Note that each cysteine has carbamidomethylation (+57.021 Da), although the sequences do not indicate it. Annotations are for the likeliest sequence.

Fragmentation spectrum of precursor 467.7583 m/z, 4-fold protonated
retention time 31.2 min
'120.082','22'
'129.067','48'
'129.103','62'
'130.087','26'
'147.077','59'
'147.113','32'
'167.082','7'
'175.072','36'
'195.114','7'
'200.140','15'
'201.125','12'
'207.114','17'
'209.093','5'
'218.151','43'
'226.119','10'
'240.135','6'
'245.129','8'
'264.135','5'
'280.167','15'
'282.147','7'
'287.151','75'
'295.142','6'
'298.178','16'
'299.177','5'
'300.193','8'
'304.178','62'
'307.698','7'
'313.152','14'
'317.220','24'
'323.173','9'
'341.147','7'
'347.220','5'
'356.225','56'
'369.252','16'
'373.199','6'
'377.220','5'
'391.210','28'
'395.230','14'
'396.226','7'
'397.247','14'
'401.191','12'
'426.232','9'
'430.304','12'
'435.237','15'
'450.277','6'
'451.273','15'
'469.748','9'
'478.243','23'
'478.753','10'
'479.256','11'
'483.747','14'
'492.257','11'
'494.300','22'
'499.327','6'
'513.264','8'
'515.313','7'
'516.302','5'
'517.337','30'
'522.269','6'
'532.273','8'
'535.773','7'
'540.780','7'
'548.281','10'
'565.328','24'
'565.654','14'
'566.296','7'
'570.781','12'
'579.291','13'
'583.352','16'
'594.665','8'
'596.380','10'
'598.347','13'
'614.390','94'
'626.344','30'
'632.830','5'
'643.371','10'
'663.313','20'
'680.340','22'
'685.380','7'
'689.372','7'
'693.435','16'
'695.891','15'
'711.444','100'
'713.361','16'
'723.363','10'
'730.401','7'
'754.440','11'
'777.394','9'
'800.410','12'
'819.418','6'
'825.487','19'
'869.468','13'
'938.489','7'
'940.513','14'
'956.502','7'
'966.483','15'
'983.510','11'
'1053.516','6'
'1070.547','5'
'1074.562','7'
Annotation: 147.113 [y1 +K], 218.151 [y2 +A], 317.220 [y3 +V], 430.304 [y4 +L], 517.337 [y5 +S], 614.390 [y6 +P], 307.698 [y6 2+], 711.444 [y7 +P], 356.225 [y7 2+], 825.487 [y8 +N], 940.513 [y9 +D], 695.891 [y13 2+], 516.302 [y14 3+ +R], 175.072 [b2 +SS], 478.243 [b4 +FR], 800.410 [b7 +PPQ], 522.269 [b9 2+ +KD], 579.291 [b10 2+ +N], 129.103 [y1-H2O], 130.087 [y1-NH3], 200.140 [y2-H2O], 201.125 [y2-NH3], 300.193 [y3-NH3], 499.327 [y5-H2O], 596.380 [y6-H2O], 693.435 [y7-H2O], 347.220 [y7-H2O 2+], 513.264 [b9-H2O 2+], 570.781 [b10-NH3 2+], 147.077 [a2], 195.114 [internal PP], 226.119 [internal PQ], 264.135 [internal PPS-H2O], 280.167 [internal PSL-H2O], 282.147 [internal PPS], 298.178 [internal PSL], 304.178 [internal FR], 323.173 [internal PPQ], 373.199 [internal SFR-H2O], 391.210 [internal SFR], 395.230 [internal PPSL], 397.247 [internal PSLV], 494.300 [internal PPSLV], 566.296 [internal PPQKD], 680.340 [internal PPQKDN], 120.082 [immonium F]
Ranked matches:
- SSFRPPQKDNPPSLVAK - almost certain
Calculated mass: 1866.9952 Da
Mass error: +4.8 ppm
Protein's organism: Homo sapiens
Measured neutral mass: 1867.004 Da

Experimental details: Source organism: Homo sapiens. MS/MS fragmentation: HCD.